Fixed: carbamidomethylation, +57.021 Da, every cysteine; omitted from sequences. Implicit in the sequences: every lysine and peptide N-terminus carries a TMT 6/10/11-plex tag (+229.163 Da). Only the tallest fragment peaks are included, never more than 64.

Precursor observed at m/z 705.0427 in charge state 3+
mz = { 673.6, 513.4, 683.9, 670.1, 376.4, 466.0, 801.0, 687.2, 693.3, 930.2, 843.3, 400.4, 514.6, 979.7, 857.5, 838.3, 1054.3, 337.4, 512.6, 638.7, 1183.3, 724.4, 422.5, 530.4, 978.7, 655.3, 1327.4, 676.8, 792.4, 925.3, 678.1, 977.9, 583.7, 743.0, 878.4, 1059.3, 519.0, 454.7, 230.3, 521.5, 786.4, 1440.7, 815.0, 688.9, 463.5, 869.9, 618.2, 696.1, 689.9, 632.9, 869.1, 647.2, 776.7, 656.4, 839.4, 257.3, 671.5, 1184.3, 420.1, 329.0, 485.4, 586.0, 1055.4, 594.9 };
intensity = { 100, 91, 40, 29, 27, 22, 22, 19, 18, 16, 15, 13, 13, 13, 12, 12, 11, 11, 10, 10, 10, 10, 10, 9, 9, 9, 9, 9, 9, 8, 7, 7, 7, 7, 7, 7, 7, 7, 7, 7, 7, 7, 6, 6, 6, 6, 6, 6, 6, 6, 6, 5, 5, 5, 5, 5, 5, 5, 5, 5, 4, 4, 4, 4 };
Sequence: GLLPNNSEESGICHK (99%)
Modified residues: only the fixed ones | Elemental formula: C84[13C]8H151N23[15N]2O29S | Error: +1.1 ppm | Explained intensity: 59% | Bonds covered: 10 of 14 | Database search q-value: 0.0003 | Source protein: Solute carrier family 53 member 1 (XPR1, Q9UBH6) | Location: 428-442 | Taxon: Homo sapiens | Stretches of unproven order: G1-L2, L3-N5, C13-H14
Peak labels: 673.6 is y3, 513.4 is y2 or b3, 376.4 is y1, 466.0 is y6^2, 801.0 is y12^2 or b13^2, 930.2 is y6, 843.3 is y5, 400.4 is b2, 857.5 is y13^2, 838.3 is b6, 1054.3 is b8, 337.4 is y3^2, 638.7 is y9^2, 1183.3 is b9, 724.4 is b5, 422.5 is y5^2, 530.4 is y7^2, 655.3 is y3-H2O or b11-H2O^2, 1327.4 is b11, 925.3 is b7, 786.4 is y4, 1440.7 is b12, 463.5 is b7^2, 839.4 is b6 isotope, 1184.3 is b9 isotope, 485.4 is a3, 1055.4 is b8 isotope, 594.9 is y8^2

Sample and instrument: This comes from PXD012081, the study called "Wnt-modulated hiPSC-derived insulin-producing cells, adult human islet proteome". The sample was prepared from Homo sapiens. Conditions of this sample: run type: fraction series; material: hiPSC-derived pancreatic endocrine cells and adult pancreatic islets (mixed in TMT pool); extract: basic pH reversed-phase peptide fraction. Digestion: trypsin. Instrument: Orbitrap Fusion, CID. The fragment scans are low resolution (about ±0.5 m/z).